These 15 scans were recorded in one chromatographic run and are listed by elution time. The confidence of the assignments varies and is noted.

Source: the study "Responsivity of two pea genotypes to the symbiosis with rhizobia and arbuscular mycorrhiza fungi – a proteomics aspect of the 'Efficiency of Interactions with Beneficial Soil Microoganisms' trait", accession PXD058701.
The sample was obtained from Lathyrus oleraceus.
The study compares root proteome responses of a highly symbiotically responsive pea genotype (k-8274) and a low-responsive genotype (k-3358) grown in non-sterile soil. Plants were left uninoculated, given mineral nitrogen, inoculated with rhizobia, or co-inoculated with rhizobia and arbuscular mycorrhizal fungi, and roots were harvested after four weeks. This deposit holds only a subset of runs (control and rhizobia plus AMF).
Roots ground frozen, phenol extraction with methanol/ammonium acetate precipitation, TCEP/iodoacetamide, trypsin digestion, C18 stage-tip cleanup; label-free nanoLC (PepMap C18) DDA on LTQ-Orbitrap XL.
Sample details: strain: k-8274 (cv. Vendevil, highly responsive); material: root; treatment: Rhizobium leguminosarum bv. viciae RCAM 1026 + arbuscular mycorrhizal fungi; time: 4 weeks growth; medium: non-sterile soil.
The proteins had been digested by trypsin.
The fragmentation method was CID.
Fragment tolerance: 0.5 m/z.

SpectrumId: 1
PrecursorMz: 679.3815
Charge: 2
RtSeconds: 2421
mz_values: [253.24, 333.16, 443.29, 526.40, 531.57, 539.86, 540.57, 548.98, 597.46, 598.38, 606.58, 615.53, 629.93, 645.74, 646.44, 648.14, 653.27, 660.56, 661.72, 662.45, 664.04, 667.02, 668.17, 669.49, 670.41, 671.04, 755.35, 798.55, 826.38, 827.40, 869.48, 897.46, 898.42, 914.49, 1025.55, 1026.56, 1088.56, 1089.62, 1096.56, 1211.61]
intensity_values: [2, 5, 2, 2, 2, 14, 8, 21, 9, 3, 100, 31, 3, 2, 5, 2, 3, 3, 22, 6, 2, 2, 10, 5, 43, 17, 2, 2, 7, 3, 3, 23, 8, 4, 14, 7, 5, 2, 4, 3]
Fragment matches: 606.58 b13^2, 670.41 parent-H2O^2, 897.46 b10, 548.98 b12^2, 539.86 b12-H2O^2, 1025.55 b11, 668.17 b7, 597.46 b6, 898.42 b10 iso1, 1026.56 b11 iso1, 826.38 b9, 1088.56 y12, 333.16 y3, 1096.56 b12, 598.38 b6 iso1, 827.40 b9 iso1, 1211.61 b13, 869.48 a10, 253.24 b2-NH3, 755.35 b8, 1089.62 y12 iso1
Match: LRGQAAASAAKADK
Estimated probability: 99%
Modifications: none
Calculated mass: 1356.7474 Da
Mass error: +0.8 ppm
Bond coverage: 9 of 13
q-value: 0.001
Organism: Pisum sativum

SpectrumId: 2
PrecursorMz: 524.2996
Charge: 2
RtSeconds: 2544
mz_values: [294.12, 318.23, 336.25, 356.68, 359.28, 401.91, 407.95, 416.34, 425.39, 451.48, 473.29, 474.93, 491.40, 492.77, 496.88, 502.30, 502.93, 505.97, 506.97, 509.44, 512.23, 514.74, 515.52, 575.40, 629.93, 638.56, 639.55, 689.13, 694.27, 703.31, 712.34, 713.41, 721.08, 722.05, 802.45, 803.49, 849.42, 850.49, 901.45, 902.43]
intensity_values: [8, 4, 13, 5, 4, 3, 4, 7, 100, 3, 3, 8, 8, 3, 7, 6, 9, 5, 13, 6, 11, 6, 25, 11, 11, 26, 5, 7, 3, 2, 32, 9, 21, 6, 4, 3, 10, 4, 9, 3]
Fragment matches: 425.39 y7^2, 712.34 y6, 515.52 parent-H2O^2, 336.25 b3, 575.40 y5, 849.42 y7, 901.45 b8, 713.41 y6 iso1, 474.93 y8^2, 689.13 b6, 356.68 y6^2, 318.23 b3-H2O, 802.45 b7, 850.49 y7 iso1, 359.28 y3, 902.43 b8 iso1, 473.29 b4, 694.27 y6-H2O, 803.49 b7 iso1
Match: VVHHSEIVK
Estimated probability: 99%
Modifications: none
Calculated mass: 1046.5873 Da
Mass error: -2.5 ppm
Bond coverage: 7 of 8
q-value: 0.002
Organism: Pisum sativum

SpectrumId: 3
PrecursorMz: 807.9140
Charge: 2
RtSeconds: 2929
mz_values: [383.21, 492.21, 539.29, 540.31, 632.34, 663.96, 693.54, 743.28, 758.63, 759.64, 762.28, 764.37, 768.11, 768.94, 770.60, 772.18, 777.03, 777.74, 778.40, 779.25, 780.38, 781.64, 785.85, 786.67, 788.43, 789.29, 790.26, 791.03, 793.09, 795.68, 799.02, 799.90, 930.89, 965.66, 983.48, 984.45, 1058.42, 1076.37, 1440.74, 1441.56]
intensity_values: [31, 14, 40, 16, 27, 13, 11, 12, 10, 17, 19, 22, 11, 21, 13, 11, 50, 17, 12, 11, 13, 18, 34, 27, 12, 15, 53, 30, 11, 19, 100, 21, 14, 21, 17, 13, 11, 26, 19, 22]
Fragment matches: 799.02 parent-H2O^2, 539.29 y4, 383.21 y3, 632.34 b6, 1076.37 b10, 1440.74 b13, 983.48 y8, 540.31 y4 iso1, 492.21 y8^2, 984.45 y8 iso1, 743.28 b7-H2O, 1058.42 b10-H2O
Match: TTSKVDETVDRAHR
Estimated probability: 90%
Modifications: none
Calculated mass: 1613.8121 Da
Mass error: +0.8 ppm
Bond coverage: 4 of 13
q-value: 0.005
Organism: Pisum sativum

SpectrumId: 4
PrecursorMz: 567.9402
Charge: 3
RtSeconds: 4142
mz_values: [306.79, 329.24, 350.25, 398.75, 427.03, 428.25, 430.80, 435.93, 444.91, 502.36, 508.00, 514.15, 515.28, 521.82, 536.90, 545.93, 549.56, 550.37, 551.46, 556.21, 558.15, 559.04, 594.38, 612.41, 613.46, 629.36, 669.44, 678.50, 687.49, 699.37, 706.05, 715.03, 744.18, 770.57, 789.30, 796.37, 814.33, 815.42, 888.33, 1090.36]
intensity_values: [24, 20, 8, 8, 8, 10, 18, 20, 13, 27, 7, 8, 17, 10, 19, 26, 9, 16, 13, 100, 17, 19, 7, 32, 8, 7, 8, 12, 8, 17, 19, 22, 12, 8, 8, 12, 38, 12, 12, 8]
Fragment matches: 814.33 y8, 612.41 y6, 502.36 b10^2, 545.93 b11^2, 306.79 y6^2, 715.03 y14^2, 329.24 y3, 435.93 b9-H2O^2, 536.90 b11-H2O^2, 515.28 y5, 699.37 y7, 444.91 b9^2, 678.50 b14-H2O^2, 815.42 y8 iso1, 888.33 b9, 428.25 y4, 613.46 y6 iso1, 770.57 y15-H2O^2, 1090.36 b11, 398.75 y8-H2O^2, 789.30 b8, 350.25 y7^2, 687.49 b14^2, 508.00 y10^2
Match: SGEGNDKTVDSPSVGPR
Estimated probability: 99%
Modifications: none
Calculated mass: 1700.7966 Da
Mass error: +1.3 ppm
Bond coverage: 9 of 16
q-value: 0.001

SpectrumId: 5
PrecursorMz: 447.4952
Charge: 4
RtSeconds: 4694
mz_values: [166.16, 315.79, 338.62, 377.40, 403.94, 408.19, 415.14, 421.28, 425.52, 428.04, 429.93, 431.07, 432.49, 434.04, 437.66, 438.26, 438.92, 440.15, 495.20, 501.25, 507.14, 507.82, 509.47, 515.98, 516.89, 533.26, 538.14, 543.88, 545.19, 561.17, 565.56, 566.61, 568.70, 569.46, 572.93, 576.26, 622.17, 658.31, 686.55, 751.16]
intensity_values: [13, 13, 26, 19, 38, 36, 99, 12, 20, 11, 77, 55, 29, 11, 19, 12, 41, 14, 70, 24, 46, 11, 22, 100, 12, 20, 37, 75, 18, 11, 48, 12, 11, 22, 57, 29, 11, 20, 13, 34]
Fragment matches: 515.98 y10^2, 565.56 y11^2, 432.49 y4, 509.47 b10^2, 658.31 b7, 166.16 y3^2
Match: AETTAPSVYPLAPGTALK
Estimated probability: 90%
Modifications: none
Calculated mass: 1785.9513 Da
Mass error: +0.2 ppm
Bond coverage: 5 of 17
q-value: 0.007

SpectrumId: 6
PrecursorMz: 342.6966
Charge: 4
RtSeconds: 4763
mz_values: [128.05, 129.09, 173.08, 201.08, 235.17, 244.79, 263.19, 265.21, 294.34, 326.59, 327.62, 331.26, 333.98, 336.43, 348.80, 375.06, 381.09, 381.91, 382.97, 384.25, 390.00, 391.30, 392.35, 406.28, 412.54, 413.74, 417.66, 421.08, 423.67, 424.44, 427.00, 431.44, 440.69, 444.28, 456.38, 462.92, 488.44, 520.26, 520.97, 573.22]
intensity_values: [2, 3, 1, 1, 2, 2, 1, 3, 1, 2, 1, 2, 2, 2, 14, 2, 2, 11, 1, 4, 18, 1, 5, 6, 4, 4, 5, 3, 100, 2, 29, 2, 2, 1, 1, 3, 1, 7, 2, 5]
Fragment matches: 423.67 y11^3, 390.00 y10^3, 348.80 y6^2, 520.26 y9^2, 406.28 y7^2, 462.92 y8^2, 440.69 b8^2
Match: VTKDIDAHLVKE
Estimated probability: 90%
Modifications: none
Calculated mass: 1366.7456 Da
Mass error: +8.5 ppm
Bond coverage: 7 of 11
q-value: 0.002

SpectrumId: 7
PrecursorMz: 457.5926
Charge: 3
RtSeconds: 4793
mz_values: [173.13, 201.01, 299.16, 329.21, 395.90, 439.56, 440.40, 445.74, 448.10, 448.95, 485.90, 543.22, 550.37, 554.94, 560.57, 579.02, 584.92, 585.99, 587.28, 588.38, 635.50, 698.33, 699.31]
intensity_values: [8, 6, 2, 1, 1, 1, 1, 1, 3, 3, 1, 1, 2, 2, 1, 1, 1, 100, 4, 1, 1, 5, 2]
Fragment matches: 585.99 y12^2, 173.13 a2, 201.01 b2
Match: TVAEAVASVPNKGK
Estimated probability: 90%
Modifications: none
Calculated mass: 1369.7565 Da
Mass error: -0.4 ppm
Bond coverage: 1 of 13
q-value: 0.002

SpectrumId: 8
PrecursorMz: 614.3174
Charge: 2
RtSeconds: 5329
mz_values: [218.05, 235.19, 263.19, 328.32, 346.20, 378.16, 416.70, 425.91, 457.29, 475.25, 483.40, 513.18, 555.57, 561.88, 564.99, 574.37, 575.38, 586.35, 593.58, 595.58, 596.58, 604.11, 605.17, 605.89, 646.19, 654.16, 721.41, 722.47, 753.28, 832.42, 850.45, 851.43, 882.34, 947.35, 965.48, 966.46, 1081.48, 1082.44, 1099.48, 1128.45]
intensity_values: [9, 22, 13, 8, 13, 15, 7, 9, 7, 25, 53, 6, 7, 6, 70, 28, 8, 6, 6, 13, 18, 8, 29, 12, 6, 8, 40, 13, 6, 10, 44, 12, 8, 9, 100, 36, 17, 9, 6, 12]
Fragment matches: 965.48 y8, 564.99 y9^2, 483.40 y8^2, 850.45 y7, 721.41 y6, 966.46 y8 iso1, 605.17 parent-H2O^2, 574.37 y5, 475.25 y4, 235.19 a2, 1081.48 b9, 378.16 b3, 263.19 b2, 722.47 y6 iso1, 346.20 y3, 851.43 y7 iso1, 1128.45 y9, 832.42 y7-H2O, 218.05 y2, 425.91 y7^2, 1082.44 b9 iso1, 882.34 b7, 575.38 y5 iso1, 328.32 y3-H2O, 654.16 b5, 416.70 y7-H2O^2, 457.29 y4-H2O, 753.28 b6
Match: VYDEFVEKAK
Estimated probability: 99%
Modifications: none
Calculated mass: 1226.6183 Da
Mass error: +1.6 ppm
Bond coverage: 9 of 9
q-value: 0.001

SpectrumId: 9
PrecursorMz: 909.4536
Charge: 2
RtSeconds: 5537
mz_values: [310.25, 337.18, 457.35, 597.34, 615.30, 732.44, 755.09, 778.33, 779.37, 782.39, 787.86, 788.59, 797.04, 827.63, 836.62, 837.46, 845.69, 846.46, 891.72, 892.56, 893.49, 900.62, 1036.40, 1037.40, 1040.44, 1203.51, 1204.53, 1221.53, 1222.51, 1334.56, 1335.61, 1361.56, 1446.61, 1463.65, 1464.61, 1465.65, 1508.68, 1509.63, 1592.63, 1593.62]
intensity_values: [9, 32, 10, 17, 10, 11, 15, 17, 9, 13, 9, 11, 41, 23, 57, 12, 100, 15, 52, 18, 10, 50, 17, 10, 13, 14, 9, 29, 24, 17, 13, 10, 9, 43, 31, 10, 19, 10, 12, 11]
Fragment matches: 845.69 y14^2, 836.62 b14^2 or y14-H2O^2, 900.62 parent-H2O^2, 1463.65 y12, 797.04 y13^2, 337.18 b3-H2O, 1464.61 y12 iso1, 1221.53 y10, 1222.51 y10 iso1, 1508.68 b13, 1036.40 y8, 1334.56 y11, 778.33 y6, 597.34 b5, 755.09 b13^2, 1203.51 b10, 1040.44 b9, 782.39 b7, 1335.61 y11 iso1, 1592.63 y13, 732.44 y12^2, 1593.62 y13 iso1, 1509.63 b13 iso1, 1361.56 b12, 457.35 y3, 615.30 y5, 1037.40 y8 iso1, 787.86 y13-H2O^2, 779.37 y6 iso1, 1446.61 y12-NH3, 310.25 y2
Match: KPEEIGKEEYSAFYK
Estimated probability: 99%
Modifications: none
Calculated mass: 1816.8883 Da
Mass error: +2.4 ppm
Bond coverage: 10 of 14
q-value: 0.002
Organism: Pisum sativum

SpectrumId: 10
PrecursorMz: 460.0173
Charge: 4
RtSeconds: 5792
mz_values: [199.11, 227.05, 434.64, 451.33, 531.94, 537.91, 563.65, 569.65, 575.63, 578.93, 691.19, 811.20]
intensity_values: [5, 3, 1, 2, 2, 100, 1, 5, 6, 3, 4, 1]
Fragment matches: 537.91 y14^3, 575.63 y15^3, 199.11 a2, 227.05 b2
Match: LITELGIKTPADKFYK
Estimated probability: 90%
Modifications: none
Calculated mass: 1836.0397 Da
Mass error: +0.2 ppm
Bond coverage: 2 of 15
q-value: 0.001

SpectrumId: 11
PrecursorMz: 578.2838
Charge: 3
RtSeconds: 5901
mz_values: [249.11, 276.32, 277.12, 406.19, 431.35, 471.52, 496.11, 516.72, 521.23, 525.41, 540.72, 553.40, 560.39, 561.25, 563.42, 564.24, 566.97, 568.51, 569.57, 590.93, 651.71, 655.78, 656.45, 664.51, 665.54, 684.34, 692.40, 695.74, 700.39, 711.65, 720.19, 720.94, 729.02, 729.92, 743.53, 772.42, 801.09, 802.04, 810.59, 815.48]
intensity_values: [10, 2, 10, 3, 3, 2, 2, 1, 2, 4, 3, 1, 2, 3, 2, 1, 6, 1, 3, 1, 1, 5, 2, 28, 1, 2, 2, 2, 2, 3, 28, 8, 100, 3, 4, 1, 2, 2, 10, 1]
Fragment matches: 729.02 y12^2, 720.19 y12-H2O^2 or y12-NH3^2, 664.51 y11^2, 249.11 a2, 810.59 y13^2, 277.12 b2, 525.41 y9^2, 431.35 y4, 406.19 b3, 561.25 y5-NH3, 692.40 y6
Match: LYEFMKNDNFKIGN
Estimated probability: 99%
Modifications: none
Calculated mass: 1731.8290 Da
Mass error: +0.3 ppm
Bond coverage: 6 of 13
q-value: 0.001
Organism: Pisum sativum

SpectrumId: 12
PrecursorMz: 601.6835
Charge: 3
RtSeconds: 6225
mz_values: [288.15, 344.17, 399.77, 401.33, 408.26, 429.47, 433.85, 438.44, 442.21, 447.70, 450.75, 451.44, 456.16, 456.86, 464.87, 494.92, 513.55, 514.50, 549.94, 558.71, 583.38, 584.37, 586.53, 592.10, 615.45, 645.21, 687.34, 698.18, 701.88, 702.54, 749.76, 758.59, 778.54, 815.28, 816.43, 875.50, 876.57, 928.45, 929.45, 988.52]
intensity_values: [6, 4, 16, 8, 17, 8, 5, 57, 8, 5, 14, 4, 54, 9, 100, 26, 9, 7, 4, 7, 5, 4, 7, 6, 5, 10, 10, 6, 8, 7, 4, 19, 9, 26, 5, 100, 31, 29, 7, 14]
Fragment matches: 464.87 b8^2, 875.50 y7, 438.44 y7^2, 456.16 b8-H2O^2 or b8-NH3^2, 876.57 y7 iso1, 928.45 b8, 494.92 y8^2, 815.28 b7 or b14^2, 758.59 b13^2, 408.26 b7^2, 988.52 y8, 687.34 b6, 645.21 b11^2, 513.55 b9^2, 778.54 y6, 701.88 b12^2, 429.47 y7-H2O^2, 401.33 y3, 558.71 y9^2, 929.45 b8 iso1, 288.15 y2, 615.45 y5, 344.17 b6^2, 549.94 y9-H2O^2
Match: NRYGPVQLPYTLLLR
Estimated probability: 99%
Modifications: none
Calculated mass: 1802.0203 Da
Mass error: +4.6 ppm
Bond coverage: 8 of 14
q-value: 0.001

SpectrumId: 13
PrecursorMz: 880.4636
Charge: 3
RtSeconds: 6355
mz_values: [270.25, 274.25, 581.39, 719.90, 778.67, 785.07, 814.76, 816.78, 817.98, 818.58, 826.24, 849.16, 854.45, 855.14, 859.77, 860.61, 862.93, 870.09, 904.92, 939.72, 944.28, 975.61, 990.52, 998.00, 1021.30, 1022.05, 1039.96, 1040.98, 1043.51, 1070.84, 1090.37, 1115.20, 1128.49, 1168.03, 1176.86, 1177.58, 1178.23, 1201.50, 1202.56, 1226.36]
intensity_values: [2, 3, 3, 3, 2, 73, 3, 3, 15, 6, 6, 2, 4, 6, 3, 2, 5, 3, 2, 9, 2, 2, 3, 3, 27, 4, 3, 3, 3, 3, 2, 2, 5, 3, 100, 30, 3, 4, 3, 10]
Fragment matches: 1176.86 y21^2, 785.07 y21^3, 1021.30 y18^2, 817.98 y22^3, 1226.36 y22^2, 939.72 y17^2, 826.24 y14^2, 854.45 y15^2, 274.25 y2, 1070.84 y19^2, 581.39 b6-H2O, 270.25 b3-H2O
Match: TSVPDVYAVGDVATFPLKLYNDVR
Estimated probability: 90%
Modifications: none
Calculated mass: 2638.3643 Da
Mass error: +1.8 ppm
Bond coverage: 8 of 23
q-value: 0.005

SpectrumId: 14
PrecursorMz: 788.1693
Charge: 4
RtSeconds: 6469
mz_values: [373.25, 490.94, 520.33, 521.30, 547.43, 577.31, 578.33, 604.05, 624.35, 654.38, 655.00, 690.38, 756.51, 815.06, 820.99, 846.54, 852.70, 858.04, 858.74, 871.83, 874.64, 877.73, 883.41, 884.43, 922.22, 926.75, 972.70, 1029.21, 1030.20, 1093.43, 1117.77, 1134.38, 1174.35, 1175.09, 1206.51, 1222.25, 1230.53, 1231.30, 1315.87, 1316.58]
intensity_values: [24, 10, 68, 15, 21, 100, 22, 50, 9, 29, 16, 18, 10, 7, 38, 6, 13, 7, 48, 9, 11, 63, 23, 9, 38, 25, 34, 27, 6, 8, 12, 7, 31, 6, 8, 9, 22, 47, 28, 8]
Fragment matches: 577.31 y5, 520.33 y4, 604.05 b12^2, 922.22 y17^2, 972.70 y18^2, 1174.35 b23^2, 654.38 b13^2, 1315.87 b26^2, 1029.21 y19^2, 373.25 y3, 883.41 b9, 578.33 y5 iso1, 1230.53 b24^2, 547.43 b11^2, 690.38 y6, 521.30 y4 iso1, 1117.77 b22^2, 490.94 b10^2, 884.43 b9 iso1, 1206.51 b12, 1093.43 b11, 1134.38 y21^2
Match: MGAPPKSDVPIITPNELTEADGLLLGFPTR
Estimated probability: 90%
Modifications: none
Calculated mass: 3148.6478 Da
Mass error: +0.1 ppm
Bond coverage: 11 of 29
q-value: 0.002
Organism: Pisum sativum

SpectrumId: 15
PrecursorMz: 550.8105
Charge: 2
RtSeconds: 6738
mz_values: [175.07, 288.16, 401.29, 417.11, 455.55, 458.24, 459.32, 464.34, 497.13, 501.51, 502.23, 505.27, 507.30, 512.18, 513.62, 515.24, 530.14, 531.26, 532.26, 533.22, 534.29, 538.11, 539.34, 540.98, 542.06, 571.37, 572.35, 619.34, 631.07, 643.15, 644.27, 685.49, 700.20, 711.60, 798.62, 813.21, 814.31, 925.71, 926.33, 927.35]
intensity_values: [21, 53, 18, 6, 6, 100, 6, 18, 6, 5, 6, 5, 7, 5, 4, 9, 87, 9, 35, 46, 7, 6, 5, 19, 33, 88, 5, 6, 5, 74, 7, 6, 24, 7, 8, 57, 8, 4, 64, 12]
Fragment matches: 458.24 y4, 571.37 y5, 530.14 b4, 643.15 b5, 926.33 b8, 813.21 b7, 288.16 y2, 542.06 parent-H2O^2, 700.20 b6, 175.07 y1, 464.34 y8^2, 401.29 y3, 531.26 b4 iso1, 798.62 y7, 814.31 b7 iso1, 644.27 b5 iso1, 459.32 y4 iso1, 502.23 a4, 417.11 b3, 572.35 y5 iso1, 512.18 b4-H2O
Match: [+42.0106]-MENILGLIR
Estimated probability: 50%
Next best: [+42.0106]-MENLLGLLR, 50%